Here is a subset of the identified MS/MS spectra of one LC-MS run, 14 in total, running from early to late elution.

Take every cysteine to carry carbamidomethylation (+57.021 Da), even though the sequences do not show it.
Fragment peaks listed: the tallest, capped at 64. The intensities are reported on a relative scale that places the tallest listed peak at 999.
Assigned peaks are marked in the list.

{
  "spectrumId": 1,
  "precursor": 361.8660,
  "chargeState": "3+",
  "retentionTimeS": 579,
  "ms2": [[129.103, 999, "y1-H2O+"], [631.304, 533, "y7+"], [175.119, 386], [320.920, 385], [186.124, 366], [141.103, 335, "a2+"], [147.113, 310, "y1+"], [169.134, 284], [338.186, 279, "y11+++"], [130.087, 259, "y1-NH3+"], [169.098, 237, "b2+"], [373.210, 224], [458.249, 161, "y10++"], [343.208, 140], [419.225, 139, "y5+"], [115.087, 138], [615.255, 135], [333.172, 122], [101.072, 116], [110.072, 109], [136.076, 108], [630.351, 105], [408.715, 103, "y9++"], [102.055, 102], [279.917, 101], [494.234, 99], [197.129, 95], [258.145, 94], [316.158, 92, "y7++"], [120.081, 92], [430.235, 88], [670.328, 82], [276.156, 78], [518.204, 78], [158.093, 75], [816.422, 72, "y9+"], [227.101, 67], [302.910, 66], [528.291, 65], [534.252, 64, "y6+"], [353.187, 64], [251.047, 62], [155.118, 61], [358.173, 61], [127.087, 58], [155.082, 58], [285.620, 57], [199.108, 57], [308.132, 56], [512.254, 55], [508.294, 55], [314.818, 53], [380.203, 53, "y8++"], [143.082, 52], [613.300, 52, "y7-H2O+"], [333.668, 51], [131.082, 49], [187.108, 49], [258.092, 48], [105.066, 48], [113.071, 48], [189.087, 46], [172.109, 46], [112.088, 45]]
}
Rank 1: APVGKPDGGGTK
Probability: 99%
Elemental formula: C46H78N14O16
Species: Chlorella vulgaris
Measured neutral mass: 1082.576 Da

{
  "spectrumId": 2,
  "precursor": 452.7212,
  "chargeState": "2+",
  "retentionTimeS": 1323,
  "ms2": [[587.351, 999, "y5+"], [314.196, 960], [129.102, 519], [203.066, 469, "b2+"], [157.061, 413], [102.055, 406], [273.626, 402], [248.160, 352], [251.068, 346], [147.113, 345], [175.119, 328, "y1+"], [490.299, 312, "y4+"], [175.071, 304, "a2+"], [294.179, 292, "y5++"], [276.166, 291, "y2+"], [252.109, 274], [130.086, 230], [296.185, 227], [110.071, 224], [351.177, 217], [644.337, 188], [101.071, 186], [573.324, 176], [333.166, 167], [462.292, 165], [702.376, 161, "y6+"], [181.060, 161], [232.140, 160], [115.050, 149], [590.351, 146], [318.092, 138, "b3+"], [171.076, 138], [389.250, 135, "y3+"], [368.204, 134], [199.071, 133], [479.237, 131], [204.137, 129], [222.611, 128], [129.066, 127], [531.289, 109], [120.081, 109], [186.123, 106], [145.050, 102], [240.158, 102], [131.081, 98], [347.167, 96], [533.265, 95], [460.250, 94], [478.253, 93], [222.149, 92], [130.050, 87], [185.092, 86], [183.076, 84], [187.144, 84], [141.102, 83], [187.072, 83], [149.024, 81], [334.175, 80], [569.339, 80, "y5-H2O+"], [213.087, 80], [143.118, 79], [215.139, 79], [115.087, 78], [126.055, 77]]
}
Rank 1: SDDPTLTR
Probability: 99%
Elemental formula: C36H61N11O16
Species: Chlorella vulgaris
Measured neutral mass: 903.428 Da

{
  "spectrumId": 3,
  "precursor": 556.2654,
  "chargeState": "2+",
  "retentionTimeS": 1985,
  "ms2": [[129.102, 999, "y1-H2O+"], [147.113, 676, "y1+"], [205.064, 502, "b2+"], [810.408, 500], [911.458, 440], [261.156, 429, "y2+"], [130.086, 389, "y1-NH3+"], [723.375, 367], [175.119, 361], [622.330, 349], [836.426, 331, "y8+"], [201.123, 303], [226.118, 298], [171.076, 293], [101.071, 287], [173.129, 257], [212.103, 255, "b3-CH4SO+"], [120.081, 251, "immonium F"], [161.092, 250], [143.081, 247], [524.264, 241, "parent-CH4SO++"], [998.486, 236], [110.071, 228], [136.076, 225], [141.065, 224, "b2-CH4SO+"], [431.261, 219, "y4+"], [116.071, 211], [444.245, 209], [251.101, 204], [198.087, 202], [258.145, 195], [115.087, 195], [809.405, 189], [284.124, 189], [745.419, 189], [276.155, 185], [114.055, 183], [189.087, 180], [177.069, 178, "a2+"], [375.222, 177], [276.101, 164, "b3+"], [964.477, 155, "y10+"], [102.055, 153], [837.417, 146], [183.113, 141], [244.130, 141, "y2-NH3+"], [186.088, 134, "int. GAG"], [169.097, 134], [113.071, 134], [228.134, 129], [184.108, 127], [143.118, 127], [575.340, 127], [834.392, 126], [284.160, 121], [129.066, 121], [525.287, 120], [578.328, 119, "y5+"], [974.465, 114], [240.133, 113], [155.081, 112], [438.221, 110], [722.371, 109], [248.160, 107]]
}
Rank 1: M[Oxidation]GAGSNFGINK
Probability: 99%
Elemental formula: C46H74N14O16S
Species: Chlorella vulgaris
Measured neutral mass: 1110.516 Da
Probably co-isolated: LSTSTGQYVR (2+), giving 175.119 is y1+; 201.123 is b2+; 622.330 is y5+; 723.375 is y6+; 810.408 is y7+; 911.458 is y8+; 998.486 is y9+

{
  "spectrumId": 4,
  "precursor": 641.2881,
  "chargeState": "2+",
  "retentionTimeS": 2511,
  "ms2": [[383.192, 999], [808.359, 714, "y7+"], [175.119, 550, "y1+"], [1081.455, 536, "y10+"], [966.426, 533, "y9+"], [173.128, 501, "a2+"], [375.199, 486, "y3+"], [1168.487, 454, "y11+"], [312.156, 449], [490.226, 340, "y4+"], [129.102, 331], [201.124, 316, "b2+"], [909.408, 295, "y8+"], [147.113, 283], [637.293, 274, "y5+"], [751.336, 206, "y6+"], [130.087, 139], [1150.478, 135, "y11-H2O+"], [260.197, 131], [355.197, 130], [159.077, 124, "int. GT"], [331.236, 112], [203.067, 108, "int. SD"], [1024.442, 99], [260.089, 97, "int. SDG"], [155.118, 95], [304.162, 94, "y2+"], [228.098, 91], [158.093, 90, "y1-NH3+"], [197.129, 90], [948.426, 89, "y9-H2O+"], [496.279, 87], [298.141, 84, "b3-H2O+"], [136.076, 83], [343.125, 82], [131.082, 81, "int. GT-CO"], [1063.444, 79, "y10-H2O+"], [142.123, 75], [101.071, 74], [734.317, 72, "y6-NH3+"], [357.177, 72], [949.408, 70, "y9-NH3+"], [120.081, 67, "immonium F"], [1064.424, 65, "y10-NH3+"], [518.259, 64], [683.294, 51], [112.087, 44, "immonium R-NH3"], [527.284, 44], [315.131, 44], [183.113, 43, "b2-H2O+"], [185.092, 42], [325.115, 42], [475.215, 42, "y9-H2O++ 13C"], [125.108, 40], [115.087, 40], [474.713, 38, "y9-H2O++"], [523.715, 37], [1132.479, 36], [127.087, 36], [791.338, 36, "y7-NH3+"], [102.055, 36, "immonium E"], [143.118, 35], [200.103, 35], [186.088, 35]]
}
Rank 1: LSDGTGNFDAER
Probability: 99%
Elemental formula: C52H80N16O22
Species: Chlorella vulgaris
Measured neutral mass: 1280.562 Da

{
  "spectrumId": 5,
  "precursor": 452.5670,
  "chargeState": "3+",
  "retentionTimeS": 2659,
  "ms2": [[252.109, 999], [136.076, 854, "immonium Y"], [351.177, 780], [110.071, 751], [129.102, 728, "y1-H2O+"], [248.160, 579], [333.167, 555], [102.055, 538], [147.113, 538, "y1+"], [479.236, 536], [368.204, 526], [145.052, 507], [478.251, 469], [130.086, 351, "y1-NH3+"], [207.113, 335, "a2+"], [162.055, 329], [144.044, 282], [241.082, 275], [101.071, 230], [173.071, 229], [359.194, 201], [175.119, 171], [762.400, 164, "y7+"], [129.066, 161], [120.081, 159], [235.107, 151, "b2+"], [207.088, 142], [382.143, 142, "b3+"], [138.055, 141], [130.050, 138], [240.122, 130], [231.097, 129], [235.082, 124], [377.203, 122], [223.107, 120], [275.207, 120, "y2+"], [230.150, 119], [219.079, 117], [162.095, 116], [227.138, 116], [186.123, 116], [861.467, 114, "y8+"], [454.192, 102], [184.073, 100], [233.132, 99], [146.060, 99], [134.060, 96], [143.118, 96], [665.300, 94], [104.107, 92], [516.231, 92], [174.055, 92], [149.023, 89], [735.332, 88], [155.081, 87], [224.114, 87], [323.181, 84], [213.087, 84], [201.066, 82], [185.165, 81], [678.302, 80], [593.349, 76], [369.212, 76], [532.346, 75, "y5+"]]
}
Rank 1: YAM[Oxidation]LVDDGTVKK
Probability: 99%
Elemental formula: C59H98N14O20S
Species: Chlorella vulgaris
Measured neutral mass: 1354.679 Da

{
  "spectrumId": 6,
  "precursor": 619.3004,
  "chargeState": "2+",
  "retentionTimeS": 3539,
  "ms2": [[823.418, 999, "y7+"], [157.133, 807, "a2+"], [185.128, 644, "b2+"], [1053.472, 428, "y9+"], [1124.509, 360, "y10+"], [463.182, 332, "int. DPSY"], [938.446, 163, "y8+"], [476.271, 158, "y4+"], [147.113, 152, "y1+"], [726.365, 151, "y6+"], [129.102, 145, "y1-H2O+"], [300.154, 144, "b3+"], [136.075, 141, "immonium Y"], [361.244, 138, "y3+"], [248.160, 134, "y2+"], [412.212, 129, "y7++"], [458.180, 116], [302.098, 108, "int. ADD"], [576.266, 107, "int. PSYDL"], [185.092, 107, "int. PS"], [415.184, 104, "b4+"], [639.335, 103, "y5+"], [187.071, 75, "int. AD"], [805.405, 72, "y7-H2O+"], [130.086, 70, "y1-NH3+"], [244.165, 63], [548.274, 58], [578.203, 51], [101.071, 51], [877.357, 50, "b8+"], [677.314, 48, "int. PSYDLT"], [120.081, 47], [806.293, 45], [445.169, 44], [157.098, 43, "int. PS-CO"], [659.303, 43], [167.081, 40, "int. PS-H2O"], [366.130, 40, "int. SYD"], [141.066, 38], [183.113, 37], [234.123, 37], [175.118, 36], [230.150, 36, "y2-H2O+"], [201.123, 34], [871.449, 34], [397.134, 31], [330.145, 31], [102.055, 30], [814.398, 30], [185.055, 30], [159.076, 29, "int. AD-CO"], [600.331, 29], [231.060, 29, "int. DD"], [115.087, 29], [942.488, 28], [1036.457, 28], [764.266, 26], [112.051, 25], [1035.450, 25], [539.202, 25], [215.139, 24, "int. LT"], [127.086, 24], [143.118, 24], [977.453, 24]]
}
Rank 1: IADDPSYDLTK
Probability: 99%
Elemental formula: C54H84N12O21
Species: Chlorella vulgaris
Measured neutral mass: 1236.586 Da

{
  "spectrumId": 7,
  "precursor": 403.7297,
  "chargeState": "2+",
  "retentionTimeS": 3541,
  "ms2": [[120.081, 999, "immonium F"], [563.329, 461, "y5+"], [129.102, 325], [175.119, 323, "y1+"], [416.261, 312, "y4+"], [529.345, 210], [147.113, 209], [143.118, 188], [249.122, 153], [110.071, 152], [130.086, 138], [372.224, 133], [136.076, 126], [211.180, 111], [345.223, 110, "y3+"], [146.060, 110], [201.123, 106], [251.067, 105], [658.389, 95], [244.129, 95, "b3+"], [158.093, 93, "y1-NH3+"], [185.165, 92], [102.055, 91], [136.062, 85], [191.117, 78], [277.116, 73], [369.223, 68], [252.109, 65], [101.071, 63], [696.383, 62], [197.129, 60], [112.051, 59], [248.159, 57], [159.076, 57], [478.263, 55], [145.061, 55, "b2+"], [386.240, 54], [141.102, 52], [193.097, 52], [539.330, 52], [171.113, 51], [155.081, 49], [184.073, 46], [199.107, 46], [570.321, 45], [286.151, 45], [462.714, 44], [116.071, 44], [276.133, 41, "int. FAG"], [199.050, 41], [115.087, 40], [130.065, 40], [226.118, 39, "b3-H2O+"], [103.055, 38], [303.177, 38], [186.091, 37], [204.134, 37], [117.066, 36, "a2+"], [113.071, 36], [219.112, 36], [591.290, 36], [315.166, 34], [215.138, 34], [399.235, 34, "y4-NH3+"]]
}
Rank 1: SGVFAGLR
Probability: 99%
Elemental formula: C36H59N11O10
Species: Chlorella vulgaris
Measured neutral mass: 805.445 Da

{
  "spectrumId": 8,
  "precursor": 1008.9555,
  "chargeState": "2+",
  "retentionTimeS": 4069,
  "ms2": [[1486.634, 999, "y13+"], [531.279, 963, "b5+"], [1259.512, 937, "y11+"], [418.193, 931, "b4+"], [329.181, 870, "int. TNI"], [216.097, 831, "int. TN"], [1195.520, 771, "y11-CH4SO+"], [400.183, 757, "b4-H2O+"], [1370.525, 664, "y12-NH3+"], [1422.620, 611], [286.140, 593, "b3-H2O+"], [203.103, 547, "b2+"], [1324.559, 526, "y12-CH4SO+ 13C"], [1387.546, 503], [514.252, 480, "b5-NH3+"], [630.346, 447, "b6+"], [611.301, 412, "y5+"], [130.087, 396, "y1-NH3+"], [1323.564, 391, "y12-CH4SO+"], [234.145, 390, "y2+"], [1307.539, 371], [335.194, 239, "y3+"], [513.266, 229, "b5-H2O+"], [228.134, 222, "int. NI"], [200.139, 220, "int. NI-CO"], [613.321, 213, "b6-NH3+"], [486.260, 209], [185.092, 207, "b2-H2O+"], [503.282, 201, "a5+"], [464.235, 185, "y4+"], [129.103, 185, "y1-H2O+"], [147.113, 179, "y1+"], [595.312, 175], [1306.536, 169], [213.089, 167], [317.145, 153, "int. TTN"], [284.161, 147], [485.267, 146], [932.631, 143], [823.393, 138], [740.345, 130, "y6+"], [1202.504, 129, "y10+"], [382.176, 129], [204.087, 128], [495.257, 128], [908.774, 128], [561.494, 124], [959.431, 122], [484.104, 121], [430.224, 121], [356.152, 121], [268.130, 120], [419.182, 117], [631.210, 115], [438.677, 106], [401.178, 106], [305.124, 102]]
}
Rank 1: TTTNIVQGDEAM[Oxidation]EFETSK
Probability: 99%
Elemental formula: C83H133N21O35S
Species: Chlorella vulgaris
Measured neutral mass: 2015.896 Da

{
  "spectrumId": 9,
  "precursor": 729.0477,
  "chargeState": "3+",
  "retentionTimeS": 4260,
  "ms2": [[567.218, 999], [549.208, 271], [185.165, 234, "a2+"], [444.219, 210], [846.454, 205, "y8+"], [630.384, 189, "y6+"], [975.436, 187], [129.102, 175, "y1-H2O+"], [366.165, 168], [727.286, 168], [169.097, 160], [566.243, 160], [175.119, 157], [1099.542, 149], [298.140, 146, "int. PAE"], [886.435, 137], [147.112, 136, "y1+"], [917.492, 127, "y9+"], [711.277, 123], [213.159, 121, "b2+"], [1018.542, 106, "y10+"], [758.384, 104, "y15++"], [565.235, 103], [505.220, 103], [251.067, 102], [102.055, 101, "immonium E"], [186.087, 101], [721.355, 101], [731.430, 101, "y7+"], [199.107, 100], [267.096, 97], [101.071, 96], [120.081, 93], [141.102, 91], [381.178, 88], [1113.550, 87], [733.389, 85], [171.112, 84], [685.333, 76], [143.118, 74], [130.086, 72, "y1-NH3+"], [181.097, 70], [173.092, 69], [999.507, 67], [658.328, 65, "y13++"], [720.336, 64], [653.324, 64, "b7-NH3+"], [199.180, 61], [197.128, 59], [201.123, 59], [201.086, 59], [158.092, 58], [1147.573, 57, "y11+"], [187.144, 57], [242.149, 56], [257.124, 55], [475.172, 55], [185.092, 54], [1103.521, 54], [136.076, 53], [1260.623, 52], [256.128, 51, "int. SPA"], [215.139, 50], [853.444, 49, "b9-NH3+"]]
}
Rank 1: IVANGNTLSPAETADTPTATIK
Probability: 90%
Elemental formula: C93H157N25O35
Species: Chlorella vulgaris
Measured neutral mass: 2184.121 Da

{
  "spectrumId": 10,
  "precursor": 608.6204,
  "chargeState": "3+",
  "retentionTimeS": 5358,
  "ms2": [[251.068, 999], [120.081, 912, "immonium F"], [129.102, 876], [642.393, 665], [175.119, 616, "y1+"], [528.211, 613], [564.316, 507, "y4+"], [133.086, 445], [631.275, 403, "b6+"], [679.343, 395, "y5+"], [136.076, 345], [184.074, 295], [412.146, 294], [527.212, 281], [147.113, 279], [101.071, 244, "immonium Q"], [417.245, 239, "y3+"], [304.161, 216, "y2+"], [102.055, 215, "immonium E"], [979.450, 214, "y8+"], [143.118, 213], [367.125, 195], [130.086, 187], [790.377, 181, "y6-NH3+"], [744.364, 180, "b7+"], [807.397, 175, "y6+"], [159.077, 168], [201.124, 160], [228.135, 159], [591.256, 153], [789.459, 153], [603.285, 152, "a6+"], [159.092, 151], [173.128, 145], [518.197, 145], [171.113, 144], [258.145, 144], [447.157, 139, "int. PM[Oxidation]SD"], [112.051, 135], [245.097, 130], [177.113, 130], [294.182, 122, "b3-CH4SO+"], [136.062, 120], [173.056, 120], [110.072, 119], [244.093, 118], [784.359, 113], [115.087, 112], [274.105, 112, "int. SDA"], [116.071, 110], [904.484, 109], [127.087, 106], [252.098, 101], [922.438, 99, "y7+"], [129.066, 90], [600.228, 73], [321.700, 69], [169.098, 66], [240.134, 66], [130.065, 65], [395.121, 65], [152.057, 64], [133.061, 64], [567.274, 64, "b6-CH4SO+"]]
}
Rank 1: IPM[Oxidation]SDALTGDQDFIER
Probability: 99%
Elemental formula: C77H122N20O29S
Species: Chlorella vulgaris
Measured neutral mass: 1822.839 Da

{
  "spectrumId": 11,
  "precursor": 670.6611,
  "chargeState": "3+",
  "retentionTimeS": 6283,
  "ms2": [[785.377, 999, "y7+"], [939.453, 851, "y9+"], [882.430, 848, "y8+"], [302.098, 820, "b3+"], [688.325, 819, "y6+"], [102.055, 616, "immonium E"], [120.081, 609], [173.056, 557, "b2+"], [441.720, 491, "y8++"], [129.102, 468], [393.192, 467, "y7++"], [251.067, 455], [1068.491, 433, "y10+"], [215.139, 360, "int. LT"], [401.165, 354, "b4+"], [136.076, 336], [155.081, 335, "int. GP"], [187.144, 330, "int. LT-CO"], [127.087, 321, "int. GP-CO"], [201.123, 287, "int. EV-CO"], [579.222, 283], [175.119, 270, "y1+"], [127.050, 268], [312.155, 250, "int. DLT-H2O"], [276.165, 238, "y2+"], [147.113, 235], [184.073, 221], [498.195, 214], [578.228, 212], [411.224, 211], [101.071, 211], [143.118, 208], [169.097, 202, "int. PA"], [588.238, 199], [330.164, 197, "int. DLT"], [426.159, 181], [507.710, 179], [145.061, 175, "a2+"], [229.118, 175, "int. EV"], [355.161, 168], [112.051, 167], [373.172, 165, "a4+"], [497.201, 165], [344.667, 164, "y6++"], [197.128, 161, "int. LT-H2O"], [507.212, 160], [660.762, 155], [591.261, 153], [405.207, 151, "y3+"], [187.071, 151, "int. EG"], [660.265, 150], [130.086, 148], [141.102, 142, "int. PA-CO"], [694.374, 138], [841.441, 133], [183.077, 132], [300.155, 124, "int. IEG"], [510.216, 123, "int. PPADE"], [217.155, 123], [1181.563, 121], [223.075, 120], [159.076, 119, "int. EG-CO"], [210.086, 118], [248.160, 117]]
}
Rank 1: GDEVVDLTIEGPPPADETR
Probability: 99%
Elemental formula: C85H136N22O34
Species: Chlorella vulgaris
Measured neutral mass: 2008.961 Da

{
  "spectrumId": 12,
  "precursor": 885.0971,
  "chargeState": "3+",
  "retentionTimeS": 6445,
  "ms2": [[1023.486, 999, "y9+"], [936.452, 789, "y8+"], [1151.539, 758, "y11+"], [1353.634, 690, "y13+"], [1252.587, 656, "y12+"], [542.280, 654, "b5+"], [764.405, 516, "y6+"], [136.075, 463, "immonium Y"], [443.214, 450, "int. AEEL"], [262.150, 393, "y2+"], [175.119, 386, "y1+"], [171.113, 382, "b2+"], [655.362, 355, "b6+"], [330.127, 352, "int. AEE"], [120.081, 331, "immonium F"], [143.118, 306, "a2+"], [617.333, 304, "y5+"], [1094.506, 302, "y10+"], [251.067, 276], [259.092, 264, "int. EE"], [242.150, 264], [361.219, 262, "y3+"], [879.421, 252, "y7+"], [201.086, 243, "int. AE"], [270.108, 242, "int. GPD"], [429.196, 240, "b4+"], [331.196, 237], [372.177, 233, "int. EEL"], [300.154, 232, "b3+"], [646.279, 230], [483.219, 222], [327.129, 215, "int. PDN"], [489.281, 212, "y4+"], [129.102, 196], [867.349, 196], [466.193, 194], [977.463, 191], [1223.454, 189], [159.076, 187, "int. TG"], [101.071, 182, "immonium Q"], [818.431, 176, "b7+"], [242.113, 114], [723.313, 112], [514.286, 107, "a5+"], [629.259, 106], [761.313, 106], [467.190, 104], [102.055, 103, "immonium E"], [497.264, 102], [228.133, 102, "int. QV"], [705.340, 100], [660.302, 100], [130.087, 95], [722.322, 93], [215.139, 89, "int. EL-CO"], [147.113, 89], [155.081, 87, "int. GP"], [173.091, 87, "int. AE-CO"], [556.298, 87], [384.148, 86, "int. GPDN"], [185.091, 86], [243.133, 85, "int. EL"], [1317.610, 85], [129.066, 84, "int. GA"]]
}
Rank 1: VAEELIYGPDNVTTGASGDFQQVSR
Probability: 99%
Elemental formula: C114H177N31O42
Species: Chlorella vulgaris
Measured neutral mass: 2652.269 Da

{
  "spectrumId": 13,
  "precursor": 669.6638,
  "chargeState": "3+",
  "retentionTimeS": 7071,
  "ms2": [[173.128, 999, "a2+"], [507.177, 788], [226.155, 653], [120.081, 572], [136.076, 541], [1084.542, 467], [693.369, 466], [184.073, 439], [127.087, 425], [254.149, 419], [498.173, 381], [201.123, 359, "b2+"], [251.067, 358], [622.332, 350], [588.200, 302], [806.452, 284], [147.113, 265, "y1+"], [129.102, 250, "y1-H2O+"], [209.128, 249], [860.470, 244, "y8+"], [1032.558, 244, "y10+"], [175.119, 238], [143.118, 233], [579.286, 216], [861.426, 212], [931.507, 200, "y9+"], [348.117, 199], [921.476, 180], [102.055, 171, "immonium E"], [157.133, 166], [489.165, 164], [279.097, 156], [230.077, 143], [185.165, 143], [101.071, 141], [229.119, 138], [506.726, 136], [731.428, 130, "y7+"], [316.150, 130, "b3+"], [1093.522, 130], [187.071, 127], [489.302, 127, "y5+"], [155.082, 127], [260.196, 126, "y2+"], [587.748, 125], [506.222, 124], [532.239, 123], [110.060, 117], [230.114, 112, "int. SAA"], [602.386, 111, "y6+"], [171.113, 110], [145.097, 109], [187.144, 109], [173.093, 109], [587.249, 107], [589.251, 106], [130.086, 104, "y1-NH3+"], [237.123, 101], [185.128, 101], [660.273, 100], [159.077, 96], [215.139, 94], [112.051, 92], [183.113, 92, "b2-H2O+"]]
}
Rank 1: SIDADDSGTITAEELSAALK
Probability: 99%
Elemental formula: C83H139N21O36
Species: Chlorella vulgaris
Measured neutral mass: 2005.970 Da

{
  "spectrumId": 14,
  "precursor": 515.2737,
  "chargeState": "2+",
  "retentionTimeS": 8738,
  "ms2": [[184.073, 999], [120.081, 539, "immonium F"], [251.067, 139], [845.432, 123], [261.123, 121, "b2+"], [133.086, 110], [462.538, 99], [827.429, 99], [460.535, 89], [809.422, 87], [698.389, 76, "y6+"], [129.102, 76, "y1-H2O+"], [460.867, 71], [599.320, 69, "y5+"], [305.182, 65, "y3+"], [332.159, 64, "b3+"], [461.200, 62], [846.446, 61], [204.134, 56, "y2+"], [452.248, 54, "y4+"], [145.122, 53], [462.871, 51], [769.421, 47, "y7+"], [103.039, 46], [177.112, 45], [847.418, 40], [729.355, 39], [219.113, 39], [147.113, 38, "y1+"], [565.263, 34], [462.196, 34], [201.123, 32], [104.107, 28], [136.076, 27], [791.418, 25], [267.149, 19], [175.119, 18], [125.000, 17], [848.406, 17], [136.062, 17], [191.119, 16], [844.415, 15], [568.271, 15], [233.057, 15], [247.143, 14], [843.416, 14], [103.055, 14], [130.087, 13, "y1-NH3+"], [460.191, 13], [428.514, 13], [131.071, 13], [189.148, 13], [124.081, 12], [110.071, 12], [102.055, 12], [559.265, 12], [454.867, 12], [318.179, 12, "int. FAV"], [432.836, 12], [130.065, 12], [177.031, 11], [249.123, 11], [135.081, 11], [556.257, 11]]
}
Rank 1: [Acetyl]-AFAVFFTGK
Probability: 99%
Elemental formula: C52H72N10O12
Species: Chlorella vulgaris
Measured neutral mass: 1028.533 Da

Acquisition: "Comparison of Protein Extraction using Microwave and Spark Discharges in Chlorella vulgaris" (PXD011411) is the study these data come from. Organism: Chlorella vulgaris. Sample details: material: whole cells; treatment: spark discharge; extract: pellet; time: directly processed. Digest: trypsin. The instrument was Q Exactive, and the fragmentation method was HCD.